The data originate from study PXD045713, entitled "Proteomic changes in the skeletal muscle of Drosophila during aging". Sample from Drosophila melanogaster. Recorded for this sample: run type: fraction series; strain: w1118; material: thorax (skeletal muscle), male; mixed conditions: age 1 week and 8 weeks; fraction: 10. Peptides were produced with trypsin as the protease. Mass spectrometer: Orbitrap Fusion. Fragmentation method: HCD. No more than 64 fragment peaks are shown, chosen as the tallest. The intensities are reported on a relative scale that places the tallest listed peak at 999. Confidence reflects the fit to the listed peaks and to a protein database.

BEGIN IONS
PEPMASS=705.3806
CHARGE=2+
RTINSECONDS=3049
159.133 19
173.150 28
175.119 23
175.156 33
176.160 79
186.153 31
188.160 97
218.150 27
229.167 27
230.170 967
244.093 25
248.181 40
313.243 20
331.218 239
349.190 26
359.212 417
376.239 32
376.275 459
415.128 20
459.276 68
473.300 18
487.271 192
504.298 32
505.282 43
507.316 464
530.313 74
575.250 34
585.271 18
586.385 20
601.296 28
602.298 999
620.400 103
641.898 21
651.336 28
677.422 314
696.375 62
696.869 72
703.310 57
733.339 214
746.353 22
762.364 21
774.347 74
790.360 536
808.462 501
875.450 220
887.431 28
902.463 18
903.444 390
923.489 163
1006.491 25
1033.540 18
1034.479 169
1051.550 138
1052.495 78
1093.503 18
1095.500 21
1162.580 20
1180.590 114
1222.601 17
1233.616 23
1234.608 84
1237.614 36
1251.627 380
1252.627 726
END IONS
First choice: (tmt)-EQDMGIMK(tmt), probability 99%
Modified residues: a TMT 6/10/11-plex tag on the N-terminus and a TMT 6/10/11-plex tag on K8 | Theoretical neutral mass: 1408.7460 Da | Intensity explained: 73% | Bond coverage: 7 of 7 | Protein: Aminomethyltransferase (Gcst, Q5BII9) | Protein positions: 147-154 | Observed mass: 1408.747 Da | Residues whose order the peaks leave open: none
Labelled peaks:
230.17	intact tag
244.09	QD internal
331.22	a1
359.21	b1
376.28	y1
459.28	a2
487.27	b2
507.32	y2
585.27	b3-NH3
602.30	b3
620.40	y3
677.42	y4
696.38	precursor-H2O++
696.87	precursor-NH3++
733.34	b4
762.36	a5
790.36	b5
808.46	y5
875.45	a6
903.44	b6
923.49	y6
1006.49	a7
1033.54	y7-H2O
1034.48	b7
1051.55	y7